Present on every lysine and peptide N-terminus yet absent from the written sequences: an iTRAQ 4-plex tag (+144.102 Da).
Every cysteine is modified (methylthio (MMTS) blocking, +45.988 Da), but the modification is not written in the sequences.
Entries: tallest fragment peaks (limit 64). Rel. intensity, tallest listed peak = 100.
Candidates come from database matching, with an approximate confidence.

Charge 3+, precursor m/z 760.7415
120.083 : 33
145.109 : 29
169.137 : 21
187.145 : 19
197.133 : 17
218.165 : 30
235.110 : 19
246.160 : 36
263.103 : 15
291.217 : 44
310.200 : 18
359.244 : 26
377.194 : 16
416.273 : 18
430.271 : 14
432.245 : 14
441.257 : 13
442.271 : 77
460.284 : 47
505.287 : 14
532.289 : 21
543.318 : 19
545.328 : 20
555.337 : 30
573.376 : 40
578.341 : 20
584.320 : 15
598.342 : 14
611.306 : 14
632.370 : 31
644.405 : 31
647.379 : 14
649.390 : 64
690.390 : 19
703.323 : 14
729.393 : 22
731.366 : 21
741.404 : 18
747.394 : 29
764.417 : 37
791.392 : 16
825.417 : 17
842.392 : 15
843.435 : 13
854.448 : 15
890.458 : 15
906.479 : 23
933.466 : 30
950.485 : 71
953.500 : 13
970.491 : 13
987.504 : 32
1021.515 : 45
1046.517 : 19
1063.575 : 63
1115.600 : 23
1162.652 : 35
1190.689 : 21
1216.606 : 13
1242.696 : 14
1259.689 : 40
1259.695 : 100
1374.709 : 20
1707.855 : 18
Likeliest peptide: TLTIADFDPVLWDAMRK
Confidence: almost certain
Calculated monoisotopic mass: 2279.2228 Da
Cleavages seen: 13 of 16
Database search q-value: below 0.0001
From protein: Serine hydroxymethyltransferase (glyA, B5ELV3)
Observed mass: 2279.203 Da
Order not shown by the fragments: D6-F7, A14-R16
Peak annotations:
| m/z | ion |
|---|---|
| 291.217 | y1 |
| 649.390 | y4 |
| 764.417 | y5 |
| 950.485 | y6 |
| 1063.575 | y7 |
| 532.289 | y7++ |
| 1162.652 | y8 |
| 1259.695 | y9 |
| 1374.709 | y10 |
| 1707.855 | y13 |
| 854.448 | y13++ |
| 246.160 | b1 |
| 359.244 | b2 |
| 460.284 | b3 |
| 573.376 | b4 |
| 644.405 | b5 |
| 1021.515 | b8 |
| 632.370 | y4-NH3 |
| 747.394 | y5-NH3 |
| 933.466 | y6-NH3 |
| 1242.696 | y9-NH3 |
| 442.271 | b3-H2O |
| 218.165 | a1 |
| 263.103 | internal-DF |
| 120.083 | imm. F |
| 145.109 | cleaved tag |

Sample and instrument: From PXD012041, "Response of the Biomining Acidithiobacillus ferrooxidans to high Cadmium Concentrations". Biological source: Acidithiobacillus ferrooxidans ATCC 53993. Conditions of this sample: strain: ATCC 53993; material: cells; itraq mix: control (114), adapted to 100 mM CdSO4 (115), 60 min shock in 75 mM CdSO4 (116). Digestion was done with trypsin. The experiment used TripleTOF 5600 as its mass spectrometer.